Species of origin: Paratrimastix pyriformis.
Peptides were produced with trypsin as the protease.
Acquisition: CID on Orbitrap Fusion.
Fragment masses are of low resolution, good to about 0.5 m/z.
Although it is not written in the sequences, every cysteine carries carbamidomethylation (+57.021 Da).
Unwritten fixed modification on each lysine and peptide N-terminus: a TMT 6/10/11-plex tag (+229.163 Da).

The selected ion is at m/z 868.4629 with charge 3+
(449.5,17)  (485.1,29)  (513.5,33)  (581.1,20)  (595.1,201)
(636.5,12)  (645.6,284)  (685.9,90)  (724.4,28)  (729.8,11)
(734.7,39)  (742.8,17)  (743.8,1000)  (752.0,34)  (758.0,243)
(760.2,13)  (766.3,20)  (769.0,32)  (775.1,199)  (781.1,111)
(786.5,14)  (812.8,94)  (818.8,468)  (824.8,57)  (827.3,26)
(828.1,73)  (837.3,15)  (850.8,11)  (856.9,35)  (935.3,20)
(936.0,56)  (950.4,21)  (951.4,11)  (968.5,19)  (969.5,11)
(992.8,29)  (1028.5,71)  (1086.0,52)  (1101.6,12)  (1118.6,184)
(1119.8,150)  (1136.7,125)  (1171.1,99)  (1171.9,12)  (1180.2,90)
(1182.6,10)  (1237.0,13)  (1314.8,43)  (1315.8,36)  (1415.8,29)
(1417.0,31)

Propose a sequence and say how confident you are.
KAPAAAGYTPVPASENADTSIN
P(correct): 0.99

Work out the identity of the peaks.
485.1 -> b6^2, 513.5 -> b7^2, 595.1 -> b8^2, 645.6 -> b9^2, 743.8 -> b11^2, 781.1 -> y15-H2O^2, 818.8 -> b13-H2O^2, 936.0 -> b15^2, 950.4 -> y9, 951.4 -> y9 M+1, 992.8 -> b16^2, 1028.5 -> b17^2, 1086.0 -> b18^2, 1118.6 -> y11, 1314.8 -> y13, 1315.8 -> y13 M+1, 1415.8 -> y14, 1417.0 -> y14 M+1

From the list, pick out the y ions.
y9, y11, y13 and y14.

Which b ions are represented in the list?
b6, b7, b8, b9, b11, b15, b16, b17 and b18.

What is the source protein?
MFS transporter (PAPYR_7197, A0ABQ8UI42), residues 515 to 536.